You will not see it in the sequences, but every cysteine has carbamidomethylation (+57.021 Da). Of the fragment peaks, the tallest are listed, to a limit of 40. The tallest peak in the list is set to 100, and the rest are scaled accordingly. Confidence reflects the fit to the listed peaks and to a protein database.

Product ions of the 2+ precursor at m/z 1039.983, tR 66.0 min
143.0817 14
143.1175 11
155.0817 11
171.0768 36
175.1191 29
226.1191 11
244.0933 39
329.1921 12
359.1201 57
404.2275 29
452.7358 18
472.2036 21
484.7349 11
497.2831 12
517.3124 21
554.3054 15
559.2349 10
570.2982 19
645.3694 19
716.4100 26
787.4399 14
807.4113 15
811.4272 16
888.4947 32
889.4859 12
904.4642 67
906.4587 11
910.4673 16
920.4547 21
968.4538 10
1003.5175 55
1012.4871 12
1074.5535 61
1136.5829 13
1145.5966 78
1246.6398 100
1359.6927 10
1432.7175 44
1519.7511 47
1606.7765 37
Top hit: NEDLSSWTAADTAAQITQR isolated at M+1
How sure: 90%
Calculated mass: 2076.9712 Da | Bonds covered: 16 of 18 | Measured neutral mass: 2077.951 Da (M+1 peak)
Annotation: 143.0817 = int. AA, 175.1191 = y1, 244.0933 = b2, 359.1201 = b3, 404.2275 = y3, 472.2036 = b4, 517.3124 = y4, 559.2349 = b5, 645.3694 = y5, 716.4100 = y6, 787.4399 = y7, 888.4947 = y8, 1003.5175 = y9, 1074.5535 = y10, 1145.5966 = y11, 1246.6398 = y12, 1432.7175 = y13, 1519.7511 = y14, 1606.7765 = y15

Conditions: The sample is from Homo sapiens. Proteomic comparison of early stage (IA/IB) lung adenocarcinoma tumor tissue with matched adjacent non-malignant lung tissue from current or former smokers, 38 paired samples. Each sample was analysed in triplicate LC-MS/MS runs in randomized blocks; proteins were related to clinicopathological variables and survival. Recorded for this sample: material: lung tissue; clinical group: adjacent non-malignant lung tissue; method: nanoLC-MS/MS, Q Exactive Plus, data-dependent, label-free. The method of fragmentation was HCD.